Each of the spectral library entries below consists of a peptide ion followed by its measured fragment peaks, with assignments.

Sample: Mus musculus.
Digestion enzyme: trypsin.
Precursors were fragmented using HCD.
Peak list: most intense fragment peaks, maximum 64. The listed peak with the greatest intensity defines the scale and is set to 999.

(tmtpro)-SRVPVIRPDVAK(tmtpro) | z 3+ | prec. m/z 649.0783
	pico m/z 110.071, int. 14
	pico m/z 112.087, int. 14 (imm R-NH3)
	pico m/z 230.170, int. 18
	pico m/z 232.177, int. 21
	pico m/z 233.180, int. 27
	pico m/z 305.214, int. 22 (intact tag)
	pico m/z 388.289, int. 15
	pico m/z 451.321, int. 37 (y1)
	pico m/z 522.358, int. 36 (y2)
	pico m/z 535.855, int. 64
	pico m/z 548.351, int. 61 (b2)
	pico m/z 556.866, int. 118 (b7 2+)
	pico m/z 605.393, int. 12 (b8 2+)
	pico m/z 613.905, int. 29
	pico m/z 614.398, int. 26
	pico m/z 619.423, int. 15 (a3)
	pico m/z 621.427, int. 138 (y3)
	pico m/z 626.913, int. 29
	pico m/z 629.399, int. 17
	pico m/z 630.390, int. 21 (b3-NH3)
	pico m/z 635.072, int. 52
	pico m/z 639.890, int. 20
	pico m/z 641.893, int. 13
	pico m/z 643.073, int. 60 (parent-H2O 3+)
	pico m/z 643.404, int. 441 (parent-NH3 3+)
	pico m/z 654.392, int. 80 (b9-NH3 2+)
	pico m/z 662.404, int. 25
	pico m/z 662.905, int. 471 (b9 2+)
	pico m/z 699.444, int. 23 (y10 2+)
	pico m/z 712.439, int. 35 (b10 2+)
	pico m/z 733.960, int. 14
	pico m/z 747.958, int. 37 (b11 2+)
	pico m/z 756.963, int. 126
	pico m/z 821.013, int. 17
	pico m/z 833.506, int. 86 (y5)
	pico m/z 848.016, int. 17
	pico m/z 856.531, int. 25
	pico m/z 857.028, int. 50
	pico m/z 862.531, int. 15
	pico m/z 871.039, int. 14
	pico m/z 871.536, int. 19
	pico m/z 872.035, int. 26
	pico m/z 875.028, int. 14
	pico m/z 875.523, int. 25
	pico m/z 883.538, int. 137
	pico m/z 884.035, int. 236
	pico m/z 884.534, int. 284
	pico m/z 891.550, int. 13
	pico m/z 892.050, int. 340
	pico m/z 892.548, int. 758
	pico m/z 893.046, int. 999
	pico m/z 898.035, int. 12
	pico m/z 899.035, int. 17
	pico m/z 906.047, int. 39
	pico m/z 906.546, int. 55
	pico m/z 907.545, int. 62
	pico m/z 1070.703, int. 21
	pico m/z 1095.697, int. 14 (b7-NH3)
	pico m/z 1137.680, int. 13
	pico m/z 1138.679, int. 19
	pico m/z 1307.779, int. 15 (b9-NH3)
	pico m/z 1603.925, int. 15
	pico m/z 1605.921, int. 23
	pico m/z 1607.922, int. 30
Assignment confidence: 99%

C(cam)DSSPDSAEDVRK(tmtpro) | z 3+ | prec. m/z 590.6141
	pico m/z 116.016, int. 39
	pico m/z 139.050, int. 77
	pico m/z 157.061, int. 118
	pico m/z 185.056, int. 225 (int DS-H2O)
	pico m/z 203.066, int. 21 (int DS)
	pico m/z 204.080, int. 32
	pico m/z 213.033, int. 42
	pico m/z 213.087, int. 35 (int PD)
	pico m/z 230.060, int. 300
	pico m/z 230.170, int. 55
	pico m/z 231.043, int. 27
	pico m/z 248.070, int. 100 (a2)
	pico m/z 258.055, int. 43 (b2-H2O)
	pico m/z 259.038, int. 76
	pico m/z 272.088, int. 33
	pico m/z 274.188, int. 32
	pico m/z 276.065, int. 409 (b2)
	pico m/z 300.065, int. 23
	pico m/z 300.119, int. 30 (int SPD)
	pico m/z 305.215, int. 32 (intact tag)
	pico m/z 318.076, int. 24
	pico m/z 328.060, int. 25
	pico m/z 345.086, int. 160 (b3-H2O)
	pico m/z 346.070, int. 26
	pico m/z 353.247, int. 28
	pico m/z 353.749, int. 456 (y3 2+)
	pico m/z 363.097, int. 221 (b3)
	pico m/z 387.097, int. 49
	pico m/z 388.288, int. 36
	pico m/z 404.124, int. 42
	pico m/z 405.108, int. 29
	pico m/z 411.262, int. 45 (y4 2+)
	pico m/z 414.109, int. 30
	pico m/z 432.119, int. 70 (b4-H2O)
	pico m/z 440.908, int. 36
	pico m/z 451.321, int. 60 (y1)
	pico m/z 511.302, int. 46 (y6 2+)
	pico m/z 552.371, int. 183
	pico m/z 554.818, int. 429 (y7 2+)
	pico m/z 580.364, int. 21
	pico m/z 612.332, int. 163 (y8 2+)
	pico m/z 615.227, int. 47 (int PDSAED)
	pico m/z 651.852, int. 33 (y9-H2O 2+)
	pico m/z 652.346, int. 38 (y9-NH3 2+)
	pico m/z 660.357, int. 46
	pico m/z 660.858, int. 999 (y9 2+)
	pico m/z 667.399, int. 22
	pico m/z 704.374, int. 235 (y10 2+)
	pico m/z 706.490, int. 38 (y3)
	pico m/z 729.879, int. 49
	pico m/z 738.884, int. 31 (y11-H2O 2+)
	pico m/z 747.890, int. 376 (y11 2+)
	pico m/z 804.489, int. 24 (y4-NH3)
	pico m/z 805.403, int. 132 (y12 2+)
	pico m/z 888.406, int. 41
	pico m/z 954.510, int. 142
	pico m/z 1069.539, int. 46
	pico m/z 1148.571, int. 40
	pico m/z 1166.590, int. 551
	pico m/z 1194.587, int. 30
	pico m/z 1253.622, int. 159
	pico m/z 1322.639, int. 32
	pico m/z 1340.654, int. 248
	pico m/z 1455.682, int. 59
Assignment confidence: 99%

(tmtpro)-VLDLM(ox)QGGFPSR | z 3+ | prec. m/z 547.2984
	pico m/z 110.071, int. 22
	pico m/z 112.087, int. 21 (imm R-NH3)
	pico m/z 120.081, int. 142 (imm F)
	pico m/z 158.092, int. 26 (y1-NH3)
	pico m/z 165.069, int. 60
	pico m/z 175.119, int. 123 (y1)
	pico m/z 177.199, int. 26
	pico m/z 180.101, int. 57
	pico m/z 186.087, int. 21 (int QG)
	pico m/z 201.124, int. 23 (int LD-CO)
	pico m/z 202.119, int. 20
	pico m/z 212.103, int. 27
	pico m/z 229.118, int. 42 (int LD)
	pico m/z 230.170, int. 21
	pico m/z 243.109, int. 23 (int QGG)
	pico m/z 245.124, int. 28 (y2-NH3)
	pico m/z 262.151, int. 30 (y2)
	pico m/z 276.101, int. 32 (int M(ox)Q)
	pico m/z 299.172, int. 24
	pico m/z 305.213, int. 32 (intact tag)
	pico m/z 323.226, int. 62
	pico m/z 324.167, int. 26
	pico m/z 342.177, int. 210 (y3-NH3)
	pico m/z 345.156, int. 29
	pico m/z 359.204, int. 228 (y3)
	pico m/z 365.685, int. 60 (y7-H2O 2+)
	pico m/z 376.290, int. 35 (a1)
	pico m/z 398.691, int. 39
	pico m/z 404.285, int. 186 (b1)
	pico m/z 409.317, int. 22
	pico m/z 410.276, int. 52
	pico m/z 419.257, int. 32
	pico m/z 423.276, int. 75
	pico m/z 430.690, int. 59
	pico m/z 451.321, int. 95
	pico m/z 451.846, int. 32
	pico m/z 460.852, int. 67
	pico m/z 476.326, int. 29
	pico m/z 478.792, int. 33
	pico m/z 506.272, int. 52 (y4)
	pico m/z 517.369, int. 106 (b2)
	pico m/z 519.346, int. 33
	pico m/z 520.292, int. 53
	pico m/z 525.967, int. 34 (parent-CH4SO 3+)
	pico m/z 550.392, int. 32
	pico m/z 563.294, int. 203 (y5)
	pico m/z 620.315, int. 533 (y6)
	pico m/z 631.393, int. 52
	pico m/z 632.397, int. 999 (b3)
	pico m/z 637.423, int. 63
	pico m/z 647.407, int. 105
	pico m/z 717.484, int. 41 (a4)
	pico m/z 730.364, int. 50 (y7-H2O)
	pico m/z 731.347, int. 197 (y7-NH3)
	pico m/z 745.480, int. 420 (b4)
	pico m/z 748.373, int. 385 (y7)
	pico m/z 758.359, int. 22
	pico m/z 814.384, int. 27
	pico m/z 828.519, int. 32 (b5-CH4SO)
	pico m/z 831.411, int. 60 (y8-CH4SO)
	pico m/z 872.515, int. 31
	pico m/z 892.518, int. 65 (b5)
	pico m/z 895.409, int. 20 (y8)
	pico m/z 909.463, int. 24
Assignment confidence: 99%

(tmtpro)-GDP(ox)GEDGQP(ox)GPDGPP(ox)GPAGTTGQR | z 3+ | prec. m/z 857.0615
	pico m/z 143.082, int. 82 (int P(ox)G-CO)
	pico m/z 155.082, int. 104 (int GP)
	pico m/z 171.076, int. 176 (int P(ox)G)
	pico m/z 173.056, int. 69 (int DG)
	pico m/z 175.119, int. 130 (y1)
	pico m/z 186.088, int. 83 (int GQ)
	pico m/z 190.082, int. 59
	pico m/z 213.087, int. 78 (int PD)
	pico m/z 268.130, int. 68 (int P(ox)GP)
	pico m/z 270.108, int. 217 (int GPD)
	pico m/z 295.659, int. 71
	pico m/z 300.119, int. 90 (int P(ox)GE)
	pico m/z 301.115, int. 59 (int DGQ)
	pico m/z 303.178, int. 46 (y2)
	pico m/z 327.130, int. 54 (int GPDG)
	pico m/z 337.151, int. 133
	pico m/z 360.199, int. 107 (y3)
	pico m/z 362.237, int. 47 (b1)
	pico m/z 365.146, int. 42
	pico m/z 383.156, int. 411 (int P(ox)GPD)
	pico m/z 388.691, int. 50
	pico m/z 394.207, int. 54 (y8 2+)
	pico m/z 415.146, int. 75 (int DP(ox)GE)
	pico m/z 422.167, int. 56
	pico m/z 434.204, int. 49
	pico m/z 440.177, int. 217 (int P(ox)GPDG)
	pico m/z 461.246, int. 134 (y4)
	pico m/z 476.260, int. 49
	pico m/z 477.263, int. 999 (b2)
	pico m/z 479.241, int. 85 (y10 2+)
	pico m/z 527.767, int. 496 (y11 2+)
	pico m/z 537.231, int. 64 (int P(ox)GPDGP)
	pico m/z 556.279, int. 93 (y12 2+)
	pico m/z 562.295, int. 44 (y5)
	pico m/z 590.311, int. 79 (b3)
	pico m/z 600.226, int. 60 (int P(ox)GEDGQ)
	pico m/z 619.316, int. 203 (y6)
	pico m/z 647.332, int. 298 (b4)
	pico m/z 662.317, int. 227 (y14 2+)
	pico m/z 690.351, int. 53 (y7)
	pico m/z 690.829, int. 78 (y15 2+)
	pico m/z 691.332, int. 78 (y15 2+ isotope)
	pico m/z 738.348, int. 174 (y16-H2O 2+)
	pico m/z 747.353, int. 787 (y16 2+)
	pico m/z 776.374, int. 329 (b5)
	pico m/z 787.406, int. 283 (y8)
	pico m/z 844.427, int. 165 (y9)
	pico m/z 891.402, int. 314 (b6)
	pico m/z 948.424, int. 243 (b7)
	pico m/z 957.475, int. 703 (y10)
	pico m/z 965.448, int. 191
	pico m/z 1037.507, int. 49 (y11-NH3)
	pico m/z 1048.486, int. 311 (a8)
	pico m/z 1054.528, int. 513 (y11)
	pico m/z 1058.472, int. 114 (b8-H2O)
	pico m/z 1076.482, int. 866 (b8)
	pico m/z 1093.540, int. 54 (y12-H2O)
	pico m/z 1111.549, int. 625 (y12)
	pico m/z 1226.578, int. 83 (y13)
	pico m/z 1323.639, int. 107 (y14)
	pico m/z 1324.634, int. 114 (y14 isotope)
	pico m/z 1380.652, int. 86 (y15)
	pico m/z 1476.685, int. 50 (y16-NH3)
	pico m/z 1493.699, int. 313 (y16)
Assignment confidence: 90%

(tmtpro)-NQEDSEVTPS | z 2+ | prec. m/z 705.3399
	pico m/z 111.941, int. 15
	pico m/z 148.060, int. 16
	pico m/z 171.113, int. 40 (int TP-CO)
	pico m/z 185.092, int. 23 (y2-H2O)
	pico m/z 187.072, int. 14
	pico m/z 199.071, int. 46 (int SE-H2O)
	pico m/z 199.108, int. 60 (int TP)
	pico m/z 201.124, int. 73 (int VT)
	pico m/z 203.096, int. 17
	pico m/z 203.103, int. 999 (y2)
	pico m/z 217.082, int. 55 (int SE)
	pico m/z 230.170, int. 12
	pico m/z 245.076, int. 14 (int ED)
	pico m/z 286.140, int. 19 (y3-H2O)
	pico m/z 288.119, int. 14
	pico m/z 304.150, int. 138 (y3)
	pico m/z 305.215, int. 25 (intact tag)
	pico m/z 307.660, int. 12
	pico m/z 312.156, int. 23
	pico m/z 314.099, int. 22 (int EDS-H2O)
	pico m/z 316.174, int. 16
	pico m/z 321.210, int. 25
	pico m/z 321.658, int. 12
	pico m/z 332.109, int. 12 (int EDS)
	pico m/z 338.685, int. 34
	pico m/z 387.193, int. 19
	pico m/z 392.246, int. 24
	pico m/z 396.198, int. 33
	pico m/z 417.200, int. 15 (int SEVT)
	pico m/z 419.260, int. 80 (b1)
	pico m/z 423.220, int. 19
	pico m/z 430.710, int. 21
	pico m/z 439.715, int. 40
	pico m/z 451.320, int. 54
	pico m/z 451.732, int. 28
	pico m/z 495.231, int. 33
	pico m/z 516.252, int. 21
	pico m/z 534.664, int. 24
	pico m/z 547.319, int. 148 (b2)
	pico m/z 604.295, int. 37
	pico m/z 648.366, int. 16 (a3)
	pico m/z 672.390, int. 34
	pico m/z 676.361, int. 104 (b3)
	pico m/z 691.361, int. 25
	pico m/z 762.396, int. 32
	pico m/z 774.362, int. 15 (b4-NH3)
	pico m/z 791.388, int. 281 (b4)
	pico m/z 850.426, int. 16 (a5)
	pico m/z 851.448, int. 16
	pico m/z 860.409, int. 77 (b5-H2O)
	pico m/z 863.443, int. 15
	pico m/z 878.421, int. 144 (b5)
	pico m/z 979.467, int. 110 (a6)
	pico m/z 989.451, int. 60 (b6-H2O)
	pico m/z 1006.460, int. 17
	pico m/z 1007.463, int. 517 (b6)
	pico m/z 1007.595, int. 13
	pico m/z 1049.516, int. 12
	pico m/z 1078.533, int. 41 (a7)
	pico m/z 1106.532, int. 172 (b7)
	pico m/z 1163.547, int. 39
	pico m/z 1179.584, int. 26 (a8)
	pico m/z 1189.567, int. 61 (b8-H2O)
	pico m/z 1207.580, int. 84 (b8)
Assignment confidence: 99%